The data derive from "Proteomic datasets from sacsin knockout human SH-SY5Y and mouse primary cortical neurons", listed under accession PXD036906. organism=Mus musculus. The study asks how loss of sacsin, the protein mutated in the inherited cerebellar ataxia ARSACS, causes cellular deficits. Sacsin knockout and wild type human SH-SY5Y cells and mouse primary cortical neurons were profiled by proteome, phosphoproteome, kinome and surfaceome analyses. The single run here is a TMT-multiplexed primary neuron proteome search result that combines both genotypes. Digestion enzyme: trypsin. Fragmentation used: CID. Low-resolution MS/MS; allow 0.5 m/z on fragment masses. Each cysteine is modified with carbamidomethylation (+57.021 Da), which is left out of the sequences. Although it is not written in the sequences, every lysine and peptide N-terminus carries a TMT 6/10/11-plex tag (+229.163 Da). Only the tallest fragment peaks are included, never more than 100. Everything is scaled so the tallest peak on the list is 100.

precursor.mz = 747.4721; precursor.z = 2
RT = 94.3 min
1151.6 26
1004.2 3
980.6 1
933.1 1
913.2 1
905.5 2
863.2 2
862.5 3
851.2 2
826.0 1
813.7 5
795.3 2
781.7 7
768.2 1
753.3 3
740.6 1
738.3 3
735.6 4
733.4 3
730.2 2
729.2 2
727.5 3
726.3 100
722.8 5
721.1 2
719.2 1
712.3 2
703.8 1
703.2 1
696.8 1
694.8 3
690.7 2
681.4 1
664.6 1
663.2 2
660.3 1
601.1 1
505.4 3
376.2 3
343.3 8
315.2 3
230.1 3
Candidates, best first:
- LPAAVAQLVNLR (prob. 0.55)
- LM[Oxidation]AAKEK (prob. 0.10)
- anything else (prob. 0.35)
More than one sequence is compatible with the scan.
Fragment annotation for the leading candidate: 315.2 [a(1)] | 343.3 [b(1)] | 813.7 [y(7)] | 862.5 [b(7)-18] | 1151.6 [y(11)]